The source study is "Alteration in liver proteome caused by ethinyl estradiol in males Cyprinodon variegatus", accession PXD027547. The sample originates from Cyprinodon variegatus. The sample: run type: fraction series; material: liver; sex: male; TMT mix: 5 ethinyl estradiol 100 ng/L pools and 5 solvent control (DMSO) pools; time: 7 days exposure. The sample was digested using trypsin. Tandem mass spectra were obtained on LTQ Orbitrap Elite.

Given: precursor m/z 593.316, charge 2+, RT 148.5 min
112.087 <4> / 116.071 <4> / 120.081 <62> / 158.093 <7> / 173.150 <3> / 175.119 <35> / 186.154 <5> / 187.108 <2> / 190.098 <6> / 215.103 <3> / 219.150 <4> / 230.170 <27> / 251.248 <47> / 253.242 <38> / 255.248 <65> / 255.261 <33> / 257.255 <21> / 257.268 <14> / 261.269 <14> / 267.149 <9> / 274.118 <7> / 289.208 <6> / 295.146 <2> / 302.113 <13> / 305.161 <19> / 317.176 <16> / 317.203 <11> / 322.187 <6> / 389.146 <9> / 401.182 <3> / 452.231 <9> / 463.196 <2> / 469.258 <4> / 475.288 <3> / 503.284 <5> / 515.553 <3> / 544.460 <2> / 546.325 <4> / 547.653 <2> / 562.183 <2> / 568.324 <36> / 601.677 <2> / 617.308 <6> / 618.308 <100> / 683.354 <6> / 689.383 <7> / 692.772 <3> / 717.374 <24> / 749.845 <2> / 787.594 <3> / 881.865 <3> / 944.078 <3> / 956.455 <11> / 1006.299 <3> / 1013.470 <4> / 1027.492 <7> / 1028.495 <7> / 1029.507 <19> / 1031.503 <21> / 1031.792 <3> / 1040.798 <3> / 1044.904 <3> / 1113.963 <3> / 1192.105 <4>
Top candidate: (+229.16)-SWDVFFR
Estimated confidence: 0.99
Mods: a TMT 6/10/11-plex tag on the N-terminus | Formula: C55[13C]4H81N12[15N]O13 | Calculated mass: 1184.6181 Da | Matched intensity: 50% | Backbone bonds with an ion: 6 of 6 | Observed mass: 1184.617 Da | Order not shown by the fragments: none
Peaks accounted for:
112.087 <4> immonium R-NH3 / 116.071 <4> none / 120.081 <62> immonium F / 158.093 <7> y1-NH3 / 173.150 <3> none / 175.119 <35> y1 / 186.154 <5> none / 187.108 <2> DV-CO internal / 190.098 <6> none / 215.103 <3> DV internal / 219.150 <4> none / 230.170 <27> cleaved tag / 251.248 <47> none / 253.242 <38> none / 255.248 <65> none / 255.261 <33> none / 257.255 <21> none / 257.268 <14> none / 261.269 <14> none / 267.149 <9> FF-CO internal / 274.118 <7> WD-CO internal / 289.208 <6> a1 / 295.146 <2> FF internal / 302.113 <13> WD internal / 305.161 <19> y2-NH3 / 317.176 <16> none / 317.203 <11> b1 / 322.187 <6> y2 / 389.146 <9> none / 401.182 <3> WDV internal / 452.231 <9> y3-NH3 / 463.196 <2> none / 469.258 <4> y3 / 475.288 <3> a2 / 503.284 <5> b2 / 515.553 <3> none / 544.460 <2> none / 546.325 <4> none / 547.653 <2> none / 562.183 <2> none / 568.324 <36> y4 / 601.677 <2> none / 617.308 <6> none / 618.308 <100> b3 / 683.354 <6> y5 / 689.383 <7> a4 / 692.772 <3> none / 717.374 <24> b4 / 749.845 <2> none / 787.594 <3> none / 881.865 <3> none / 944.078 <3> none / 956.455 <11> none / 1006.299 <3> none / 1013.470 <4> none / 1027.492 <7> none / 1028.495 <7> none / 1029.507 <19> none / 1031.503 <21> none / 1031.792 <3> none / 1040.798 <3> none / 1044.904 <3> none / 1113.963 <3> none / 1192.105 <4> none